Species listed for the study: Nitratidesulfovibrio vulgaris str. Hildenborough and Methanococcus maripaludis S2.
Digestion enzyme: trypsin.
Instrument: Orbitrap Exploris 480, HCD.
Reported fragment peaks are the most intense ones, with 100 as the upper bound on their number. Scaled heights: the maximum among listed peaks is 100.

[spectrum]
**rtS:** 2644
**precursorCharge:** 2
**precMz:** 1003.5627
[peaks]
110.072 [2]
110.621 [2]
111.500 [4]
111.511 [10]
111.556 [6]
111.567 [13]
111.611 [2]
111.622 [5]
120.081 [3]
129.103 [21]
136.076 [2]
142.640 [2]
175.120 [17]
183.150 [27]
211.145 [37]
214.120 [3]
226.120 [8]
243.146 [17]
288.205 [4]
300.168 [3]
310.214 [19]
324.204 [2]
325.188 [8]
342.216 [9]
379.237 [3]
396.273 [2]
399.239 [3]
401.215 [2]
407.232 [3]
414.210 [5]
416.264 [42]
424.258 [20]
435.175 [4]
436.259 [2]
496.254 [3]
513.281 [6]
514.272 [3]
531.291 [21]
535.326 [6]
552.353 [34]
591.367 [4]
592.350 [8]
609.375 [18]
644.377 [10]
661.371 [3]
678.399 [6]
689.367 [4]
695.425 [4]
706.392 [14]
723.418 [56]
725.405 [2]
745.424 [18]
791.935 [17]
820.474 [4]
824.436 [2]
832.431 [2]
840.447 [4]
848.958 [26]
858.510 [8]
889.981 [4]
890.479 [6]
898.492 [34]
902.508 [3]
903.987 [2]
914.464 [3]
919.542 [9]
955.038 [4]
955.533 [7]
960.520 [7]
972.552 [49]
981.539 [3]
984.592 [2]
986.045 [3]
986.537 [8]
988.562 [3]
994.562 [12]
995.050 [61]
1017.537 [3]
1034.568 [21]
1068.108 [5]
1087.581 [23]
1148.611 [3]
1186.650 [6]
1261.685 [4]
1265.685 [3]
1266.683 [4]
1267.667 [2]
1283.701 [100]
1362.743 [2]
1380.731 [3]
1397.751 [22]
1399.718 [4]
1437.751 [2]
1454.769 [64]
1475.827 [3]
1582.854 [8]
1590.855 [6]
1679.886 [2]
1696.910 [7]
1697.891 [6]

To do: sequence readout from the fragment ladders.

Precursor m/z 1003.5627, charge 2+, neutral mass 2005.111 Da.

y ladder (C-terminus first), start = water + proton (19.018):
y1 175.120: +156.102 = R
y2 288.205: +113.085 = L/I
y3 416.264: +128.059 = Q
y4 531.291: +115.027 = D
y5 644.377: +113.086 = L/I
y6 745.424: +101.047 = T
y7 858.510: +113.086 = L/I
y8 972.552: +114.042 = N
y9 1087.581: +115.029 = D
y10 1186.650: +99.069 = V
y11 1283.701: +97.051 = P
y12 1397.751: +114.050 = N
y13 1454.769: +57.018 = G
y14 1582.854: +128.085 = K
y15 1696.910: +114.056 = N
From the final y ion to the whole peptide (MH+): 309.21 = an unread stretch

Stepping through the b ions from the N-terminus, beginning from a proton (1.007):
b2 211.145: +210.138 = perhaps L/I + P (order unknown)
b3 310.214: +99.069 = V
b4 424.258: +114.044 = N
b5 552.353: +128.095 = K
b6 609.375: +57.022 = G
b7 723.418: +114.043 = N
b8 820.474: +97.056 = P
b9 919.542: +99.068 = V
b10 1034.568: +115.026 = D
b11 1148.611: +114.043 = N
b12 1261.685: +113.074 = L/I
b13 1362.743: +101.058 = T
b14 1475.827: +113.084 = L/I
b15 1590.855: +115.028 = D
Delta (MH+ - H2O - last b): 397.25 = an unread stretch

Together the steps give [gap 210.138]VNKGNPVDNLTLDQLR, with each open stretch written as its mass. I and L are not distinguished.

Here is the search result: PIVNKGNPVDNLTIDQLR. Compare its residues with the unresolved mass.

210.138: PI, 210.137 by calculation
The whole peptide comes to 2005.096 Da, against 2005.111 measured.

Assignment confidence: 0.99
Explained peaks: 1283.701 [y11] | 1454.769 [y13] | 995.050 [prec-NH3++] | 723.418 [b7] | 972.552 [y8] | 416.264 [y3] | 211.145 [b2] | 898.492 [y16++] | 552.353 [b5] | 183.150 [a2] | 848.958 [y15++] | 1087.581 [y9] | 1397.751 [y12] | 1034.568 [b10] | 531.291 [y4] | 424.258 [b4] | 310.214 [b3] | 745.424 [y6] | 609.375 [b6] | 175.120 [y1] | 243.146 [int. NK] | 791.935 [y14++] | 706.392 [b7-NH3] | 994.562 [prec-H2O++] | 644.377 [y5] | 919.542 [b9] | 342.216 [int. VNK] | 858.510 [y7] | 1582.854 [y14] | 592.350 [b6-NH3] | 955.533 [y8-NH3] | 1696.910 [y15] | 513.281 [y4-H2O] | 1186.650 [y10] | 535.326 [b5-NH3] | 1590.855 [b15] | 890.479 [y16-NH3++ iso1] | 414.210 [int. NKGN] | 889.981 [y16-NH3++] | 591.367 [b6-H2O] | 695.425 [a7] | 955.038 [y17++] | 288.205 [y2] | 1261.685 [b12] | 840.447 [y15-NH3++] | 1266.683 [y11-NH3] | 820.474 [b8] | 214.120 [int. VN] | 1017.537 [b10-NH3] | 1475.827 [b14] | 399.239 [y3-NH3] | 1380.731 [y12-NH3] | 1148.611 [b11] | 407.232 [b4-NH3] | 300.168 [int. NKG] | 902.508 [b9-NH3] | 1265.685 [y11-H2O] | 1437.751 [y13-NH3] | 1679.886 [y15-NH3] | 1362.743 [b13]